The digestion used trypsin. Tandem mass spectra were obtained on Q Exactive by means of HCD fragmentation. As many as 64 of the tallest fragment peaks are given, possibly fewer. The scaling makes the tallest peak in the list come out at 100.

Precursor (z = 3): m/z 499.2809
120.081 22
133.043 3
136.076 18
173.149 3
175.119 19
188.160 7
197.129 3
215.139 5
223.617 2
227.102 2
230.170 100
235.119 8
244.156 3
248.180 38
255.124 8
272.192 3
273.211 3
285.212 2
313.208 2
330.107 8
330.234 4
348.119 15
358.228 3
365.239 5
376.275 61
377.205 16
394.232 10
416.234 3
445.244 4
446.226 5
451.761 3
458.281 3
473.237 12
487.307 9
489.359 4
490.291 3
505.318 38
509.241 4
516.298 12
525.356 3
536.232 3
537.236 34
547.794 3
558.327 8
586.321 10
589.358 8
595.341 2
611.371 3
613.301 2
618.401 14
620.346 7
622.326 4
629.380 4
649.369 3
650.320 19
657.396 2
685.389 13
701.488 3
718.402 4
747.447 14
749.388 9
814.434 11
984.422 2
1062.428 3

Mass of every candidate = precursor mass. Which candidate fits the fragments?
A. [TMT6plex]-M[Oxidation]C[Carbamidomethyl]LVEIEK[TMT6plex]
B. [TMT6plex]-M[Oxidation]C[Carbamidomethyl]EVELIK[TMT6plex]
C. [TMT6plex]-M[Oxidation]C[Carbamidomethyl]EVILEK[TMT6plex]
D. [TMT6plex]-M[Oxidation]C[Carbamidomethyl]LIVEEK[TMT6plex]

The answer is A. Ion types: b and y; matched: 8 for A, 4 for B, 5 for C and 5 for D.

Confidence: high
What each peak is: {"376.275": "y(1)", "505.318": "y(2)", "618.401": "y(3)", "747.447": "y(4)", "377.205": "b(1)", "537.236": "b(2)", "650.320": "b(3)", "749.388": "b(4)", "487.307": "y(2)-H2O", "244.156": "y(2)-H2O++", "473.237": "b(2)-CH4SO", "586.321": "b(3)-CH4SO", "685.389": "b(4)-CH4SO", "814.434": "b(5)-CH4SO", "509.241": "a(2)", "622.326": "a(3)", "133.043": "imm. C(cam)", "230.170": "cleaved tag"}